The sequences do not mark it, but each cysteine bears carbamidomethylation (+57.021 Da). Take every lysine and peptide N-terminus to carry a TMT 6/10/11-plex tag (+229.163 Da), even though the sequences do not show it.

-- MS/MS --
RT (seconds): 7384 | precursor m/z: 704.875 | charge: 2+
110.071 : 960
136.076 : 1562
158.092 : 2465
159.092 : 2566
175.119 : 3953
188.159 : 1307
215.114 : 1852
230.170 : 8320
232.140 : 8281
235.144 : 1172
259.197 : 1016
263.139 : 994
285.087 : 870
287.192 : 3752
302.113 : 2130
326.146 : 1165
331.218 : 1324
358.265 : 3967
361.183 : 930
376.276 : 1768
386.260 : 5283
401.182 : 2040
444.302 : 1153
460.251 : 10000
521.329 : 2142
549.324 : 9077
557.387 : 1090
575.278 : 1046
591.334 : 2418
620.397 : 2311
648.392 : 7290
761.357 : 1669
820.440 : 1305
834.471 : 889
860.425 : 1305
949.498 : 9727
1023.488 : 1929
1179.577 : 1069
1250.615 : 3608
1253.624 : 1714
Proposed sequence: GVYVWDVEGR - 0.99
Modified residues: only the fixed ones | Calculated monoisotopic mass: 1407.7350 Da | Explained intensity: 83% | Backbone bonds with an ion: 9 of 9 | Neutral mass: 1407.735 Da
Assigned peaks:
* 136.076 = imm. Y
* 158.092 = y1-17
* 159.092 = imm. W
* 175.119 = y1
* 215.114 = y2-17
* 230.170 = cleaved tag
* 232.140 = y2
* 235.144 = int. VY-28
* 259.197 = a1
* 263.139 = int. VY
* 287.192 = b1
* 302.113 = int. WD
* 358.265 = a2
* 361.183 = y3
* 386.260 = b2
* 401.182 = int. VWD
* 460.251 = y4
* 521.329 = a3
* 549.324 = b3
* 575.278 = y5
* 620.397 = a4
* 648.392 = b4
* 761.357 = y6
* 834.471 = b5
* 860.425 = y7
* 949.498 = b6
* 1023.488 = y8

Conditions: Sampled organism(s): Sus scrofa domesticus. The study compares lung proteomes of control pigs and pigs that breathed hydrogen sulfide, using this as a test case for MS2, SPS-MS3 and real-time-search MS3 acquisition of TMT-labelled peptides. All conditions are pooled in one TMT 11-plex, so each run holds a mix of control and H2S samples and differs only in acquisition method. The sample: material: lung tissue; tmt mix: control and hydrogen sulfide inhalation lung samples; fraction: fraction 4. Protease: trypsin. Peptides were fragmented with HCD and the spectra were recorded on Orbitrap Fusion Lumos.